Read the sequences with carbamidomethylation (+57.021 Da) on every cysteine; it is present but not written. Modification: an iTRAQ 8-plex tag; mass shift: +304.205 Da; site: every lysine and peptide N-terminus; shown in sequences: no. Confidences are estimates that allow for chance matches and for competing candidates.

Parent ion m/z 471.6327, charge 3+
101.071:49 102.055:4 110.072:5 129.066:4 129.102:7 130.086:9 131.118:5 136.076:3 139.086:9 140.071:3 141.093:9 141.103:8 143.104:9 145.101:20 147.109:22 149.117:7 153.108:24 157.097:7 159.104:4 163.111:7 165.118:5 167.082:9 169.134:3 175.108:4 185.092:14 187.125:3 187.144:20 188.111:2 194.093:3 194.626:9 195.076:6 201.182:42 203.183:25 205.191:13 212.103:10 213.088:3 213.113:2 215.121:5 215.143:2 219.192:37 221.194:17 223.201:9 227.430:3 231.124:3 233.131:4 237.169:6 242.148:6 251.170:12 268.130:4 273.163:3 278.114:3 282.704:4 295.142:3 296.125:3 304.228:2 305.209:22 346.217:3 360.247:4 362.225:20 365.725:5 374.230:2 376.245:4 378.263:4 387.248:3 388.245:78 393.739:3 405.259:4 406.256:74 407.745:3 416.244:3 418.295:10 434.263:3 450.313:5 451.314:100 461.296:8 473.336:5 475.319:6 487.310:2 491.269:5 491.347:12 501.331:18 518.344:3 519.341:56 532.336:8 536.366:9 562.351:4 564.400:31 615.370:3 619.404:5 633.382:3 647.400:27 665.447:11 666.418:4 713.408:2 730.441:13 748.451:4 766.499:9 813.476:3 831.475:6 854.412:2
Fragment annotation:
y1 +K 451.314
y2 +L 564.400
y2²⁺ 282.704
y3 +T 665.447
y4 +T 766.499
b1 +T 406.256
b2 +L 519.341
b3 +Q 647.400
b4 +T 748.451
b2-H2O 501.331
b4-H2O 730.441
b5-H2O 831.475
a1 378.263
a2 491.347
a3 619.404
imm Q 101.071
tag ion 305.209
Top hit: TLQTTLK
Chance of being right: 0.99
Error: -6.9 ppm
Matched intensity: 40%
Backbone bonds with an ion: 6 of 6
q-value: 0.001
Precursor neutral mass: 1411.876 Da
Order not fixed by the main ion series: none

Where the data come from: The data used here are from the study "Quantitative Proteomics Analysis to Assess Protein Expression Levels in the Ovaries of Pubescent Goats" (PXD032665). This sample is of Capra hircus origin. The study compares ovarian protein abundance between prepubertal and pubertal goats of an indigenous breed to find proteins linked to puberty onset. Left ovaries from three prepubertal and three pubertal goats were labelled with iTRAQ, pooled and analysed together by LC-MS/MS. Recorded for this sample: strain: Anhui white goat; material: ovary; itraq mix: prepubertal and pubertal ovaries. Digestion protease: trypsin. Run on Q Exactive HF.